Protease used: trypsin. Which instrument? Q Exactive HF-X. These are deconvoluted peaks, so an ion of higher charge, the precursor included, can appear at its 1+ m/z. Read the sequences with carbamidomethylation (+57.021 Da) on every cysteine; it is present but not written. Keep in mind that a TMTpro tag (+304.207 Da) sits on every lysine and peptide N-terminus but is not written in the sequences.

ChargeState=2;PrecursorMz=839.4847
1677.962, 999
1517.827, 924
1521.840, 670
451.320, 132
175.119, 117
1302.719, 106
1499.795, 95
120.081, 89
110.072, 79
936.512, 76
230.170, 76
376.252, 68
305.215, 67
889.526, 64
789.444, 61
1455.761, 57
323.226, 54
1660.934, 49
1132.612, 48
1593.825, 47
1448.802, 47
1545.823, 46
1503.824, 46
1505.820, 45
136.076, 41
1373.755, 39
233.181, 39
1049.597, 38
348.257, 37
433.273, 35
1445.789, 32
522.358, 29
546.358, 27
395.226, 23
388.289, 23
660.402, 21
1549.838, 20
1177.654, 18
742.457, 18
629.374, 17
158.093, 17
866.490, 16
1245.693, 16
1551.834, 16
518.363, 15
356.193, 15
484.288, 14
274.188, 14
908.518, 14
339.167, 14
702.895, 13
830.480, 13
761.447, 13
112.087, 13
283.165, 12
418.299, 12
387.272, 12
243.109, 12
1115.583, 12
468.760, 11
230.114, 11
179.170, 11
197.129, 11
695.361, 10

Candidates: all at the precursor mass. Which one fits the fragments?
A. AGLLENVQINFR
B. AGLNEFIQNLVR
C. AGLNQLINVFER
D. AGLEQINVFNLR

The answer is B.

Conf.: 0.99
Fragment annotation: imm R-NH3 = 112.087, imm F = 120.081, y1-NH3 = 158.093, y1 = 175.119, y2 = 274.188, tag ion = 305.215, a1 = 348.257, IQN internal = 356.193, b1 = 376.252, y3 = 387.272, b2 = 433.273, y4-NH3 = 484.288, a3 = 518.363, b3 = 546.358, y5 = 629.374, b4 = 660.402, y6 = 742.457, a5 = 761.447, b5 = 789.444, precursor-H2O 2+ = 830.480, y7 = 889.526, a6 = 908.518, b6 = 936.512, b7 = 1049.597, y9-NH3 = 1115.583, y9 = 1132.612, b8 = 1177.654, y10 = 1245.693, y11 = 1302.719, precursor = 1677.962